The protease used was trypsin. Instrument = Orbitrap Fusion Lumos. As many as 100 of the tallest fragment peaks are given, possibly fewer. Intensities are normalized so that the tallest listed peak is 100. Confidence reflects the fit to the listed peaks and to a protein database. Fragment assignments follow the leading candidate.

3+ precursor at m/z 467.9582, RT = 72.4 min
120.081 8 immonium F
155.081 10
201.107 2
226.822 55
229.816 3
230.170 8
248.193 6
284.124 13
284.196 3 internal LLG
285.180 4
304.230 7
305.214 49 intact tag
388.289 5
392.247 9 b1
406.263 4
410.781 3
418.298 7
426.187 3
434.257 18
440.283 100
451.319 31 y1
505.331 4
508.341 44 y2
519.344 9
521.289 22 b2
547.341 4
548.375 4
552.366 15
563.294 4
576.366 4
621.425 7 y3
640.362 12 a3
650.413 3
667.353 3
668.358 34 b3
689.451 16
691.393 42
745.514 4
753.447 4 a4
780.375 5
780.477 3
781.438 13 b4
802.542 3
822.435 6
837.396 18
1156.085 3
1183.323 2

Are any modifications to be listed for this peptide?
Yes. Mods: a TMTpro tag on the N-terminus and a TMTpro tag on K7.

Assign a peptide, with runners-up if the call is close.
[+304.2071]-SEFLLGK[+304.2071] (prob. 0.98)

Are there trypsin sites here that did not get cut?
It has none.

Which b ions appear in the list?
b1, b2, b3 and b4.

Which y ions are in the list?
y1, y2 and y3.

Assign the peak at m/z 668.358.
mz=668.358; ion=b3; description=the first 3 residues (SEF), charge 1+